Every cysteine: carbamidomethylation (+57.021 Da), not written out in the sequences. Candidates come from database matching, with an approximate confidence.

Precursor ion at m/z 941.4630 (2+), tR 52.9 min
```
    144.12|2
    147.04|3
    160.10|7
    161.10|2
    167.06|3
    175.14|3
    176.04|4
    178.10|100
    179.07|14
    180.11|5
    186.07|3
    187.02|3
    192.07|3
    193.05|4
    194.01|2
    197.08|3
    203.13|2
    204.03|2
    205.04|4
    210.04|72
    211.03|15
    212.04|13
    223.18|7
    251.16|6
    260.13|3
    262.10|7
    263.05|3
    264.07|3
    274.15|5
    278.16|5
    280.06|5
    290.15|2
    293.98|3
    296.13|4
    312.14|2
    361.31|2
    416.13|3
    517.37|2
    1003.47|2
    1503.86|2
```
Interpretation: HLQGSLDAGEEAEEVGLK
Certainty: probable
Not ruled out: none in contention
Modified residues: none; Monoisotopic mass: 1880.9116 Da; Precursor error: -0.1 ppm; Explained intensity: 8%; Order not fixed by the main ion series: H1-L2, Q3-G9, E10-E14, V15-G16
Interpreted peaks: y1 at 147.04, y2 at 260.13, y4 at 416.13, y9 at 1003.47, b2 at 251.16, b3-H2O at 361.31, a2 at 223.18

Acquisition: Peptides were produced with trypsin as the protease. Ion dissociation was performed by HCD. Low-resolution MS/MS; allow 0.5 m/z on fragment masses.